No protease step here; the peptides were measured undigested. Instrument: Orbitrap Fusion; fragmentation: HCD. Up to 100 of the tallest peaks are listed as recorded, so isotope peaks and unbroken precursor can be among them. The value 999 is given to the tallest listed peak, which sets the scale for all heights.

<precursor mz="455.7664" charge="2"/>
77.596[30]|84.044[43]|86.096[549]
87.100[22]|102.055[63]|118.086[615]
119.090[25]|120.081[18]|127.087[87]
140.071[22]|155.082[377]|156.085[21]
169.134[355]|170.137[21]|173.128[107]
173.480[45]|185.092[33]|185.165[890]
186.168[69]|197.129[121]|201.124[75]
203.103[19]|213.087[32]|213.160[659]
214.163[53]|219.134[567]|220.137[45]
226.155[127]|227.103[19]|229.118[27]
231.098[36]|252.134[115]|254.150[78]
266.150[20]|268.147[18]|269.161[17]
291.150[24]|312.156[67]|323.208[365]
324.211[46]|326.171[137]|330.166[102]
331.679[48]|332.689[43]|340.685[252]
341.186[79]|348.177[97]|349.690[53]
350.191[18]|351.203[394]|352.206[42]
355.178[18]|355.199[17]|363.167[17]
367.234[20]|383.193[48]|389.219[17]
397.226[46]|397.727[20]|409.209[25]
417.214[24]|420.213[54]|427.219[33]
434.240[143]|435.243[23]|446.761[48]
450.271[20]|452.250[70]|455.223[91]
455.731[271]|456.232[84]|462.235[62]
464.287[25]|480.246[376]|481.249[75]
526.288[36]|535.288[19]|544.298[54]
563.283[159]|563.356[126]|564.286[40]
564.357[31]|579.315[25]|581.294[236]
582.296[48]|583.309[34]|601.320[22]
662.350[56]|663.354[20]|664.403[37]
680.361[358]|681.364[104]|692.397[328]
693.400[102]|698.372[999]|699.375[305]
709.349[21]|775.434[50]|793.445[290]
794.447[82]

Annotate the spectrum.
y1 +V 118.086, y2 +T 219.134, y3 +E 348.177, y5 +PV 544.298, y6 +G 601.320, y7 +P 698.372, b2 +VL 213.160, b4 +PG 367.234, b5 +P 464.287, b6 +V 563.356, b7 +E 692.397, b8 +T 793.445, y2-H2O 201.124, y3-H2O 330.166, y5-H2O 526.288, y6-H2O 583.309, y7-H2O 680.361, b8-H2O 775.434, a2 185.165, a7 664.403, precursor-H2O²⁺ 446.761, internal PG-CO 127.087, internal PG 155.082, internal PV-CO 169.134, internal PV 197.129, internal ET-CO 203.103, internal ET-H2O 213.087, internal VE 229.118, internal ET 231.098, internal PGP 252.134, internal GPV 254.150, internal PVE 326.171, internal PGPV 351.203, internal GPVE 383.193, internal PVET 427.219, internal PGPVE 480.246, internal PGPVET 581.294, immonium E-H2O 84.044, immonium L/I 86.096, immonium E 102.055, immonium L/I 13C 87.100, y1 13C 119.090, internal PG 13C 156.085, internal PV-CO 13C 170.137, a2 13C 186.168, b2 13C 214.163, y2 13C 220.137, internal PGPV 13C 352.206, internal PGPVE 13C 481.249, b6 13C 564.357, internal PGPVET 13C 582.296, y7-H2O 13C 681.364, b7 13C 693.400, y7 13C 699.375, b8 13C 794.447

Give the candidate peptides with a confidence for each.
VLPGPVETV (99%)

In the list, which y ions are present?
y1, y2, y3, y5, y6 and y7.

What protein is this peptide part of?
Protein arginine N-methyltransferase 6 (PRMT6, Q96LA8), residues 135 to 143.

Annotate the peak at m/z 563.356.
The peak at m/z 563.356 comes from b6, that is, the first 6 residues (VLPGPV), charge 1+.

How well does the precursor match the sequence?
The calculated m/z comes out at 455.7658, for an error of +1.2 ppm.